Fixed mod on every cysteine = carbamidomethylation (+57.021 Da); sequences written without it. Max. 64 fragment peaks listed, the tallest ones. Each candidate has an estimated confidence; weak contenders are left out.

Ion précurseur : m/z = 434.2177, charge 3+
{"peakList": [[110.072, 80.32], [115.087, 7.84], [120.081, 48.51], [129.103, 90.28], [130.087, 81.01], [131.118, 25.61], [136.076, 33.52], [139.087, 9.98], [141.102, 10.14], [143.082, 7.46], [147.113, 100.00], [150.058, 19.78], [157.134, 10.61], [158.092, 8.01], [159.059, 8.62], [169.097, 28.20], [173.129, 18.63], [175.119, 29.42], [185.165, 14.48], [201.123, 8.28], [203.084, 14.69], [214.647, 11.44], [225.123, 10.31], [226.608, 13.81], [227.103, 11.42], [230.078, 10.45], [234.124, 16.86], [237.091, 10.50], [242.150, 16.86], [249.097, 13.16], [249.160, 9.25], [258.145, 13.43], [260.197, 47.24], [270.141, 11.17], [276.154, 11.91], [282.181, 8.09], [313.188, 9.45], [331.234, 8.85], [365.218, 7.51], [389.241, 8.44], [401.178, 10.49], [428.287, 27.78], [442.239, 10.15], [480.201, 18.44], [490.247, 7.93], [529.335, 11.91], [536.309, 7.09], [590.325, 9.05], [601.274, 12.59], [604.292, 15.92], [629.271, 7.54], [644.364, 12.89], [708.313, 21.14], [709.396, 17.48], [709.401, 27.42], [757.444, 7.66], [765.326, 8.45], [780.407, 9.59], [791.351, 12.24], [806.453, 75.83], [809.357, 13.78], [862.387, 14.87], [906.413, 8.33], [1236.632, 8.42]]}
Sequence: M[Oxidation]MQHLDTPAIK (low); alternatively MM[Oxidation]QHLDTPAIK (low)
The peaks do not settle the modification site.
Protein match: ER membrane protein complex subunit 8/9 homolog (LOC118272549, A0A2H1VL28)
Taxon: Spodoptera frugiperda
Precursor neutral mass: 1299.631 Da
Identified fragments for the leading candidate: H immonium = 110.072 | y1-H2O = 129.103 | y1-NH3 = 130.087 | y1 = 147.113 | y4²⁺ = 214.647 | y2 = 260.197 | internal-PAI = 282.181 | y3 = 331.234 | y4 = 428.287 | b4-CH4SO = 480.201 | y5 = 529.335 | y6 = 644.364 | b6-CH4SO = 708.313 | y7 = 757.444 | b7-CH4SO = 809.357 | b8-CH4SO = 906.413

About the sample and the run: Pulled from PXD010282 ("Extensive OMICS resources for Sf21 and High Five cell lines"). The study's record names Spodoptera frugiperda and Trichoplusia ni. Recorded for this sample: strain: Sf21; material: cells; extract: tryptic peptides, high pH reversed-phase prefractionated; method: MaxQuant Andromeda peak list, HCD FTMS. Digestion: trypsin. Fragments with a clear isotope pattern were recalculated as singly charged ions.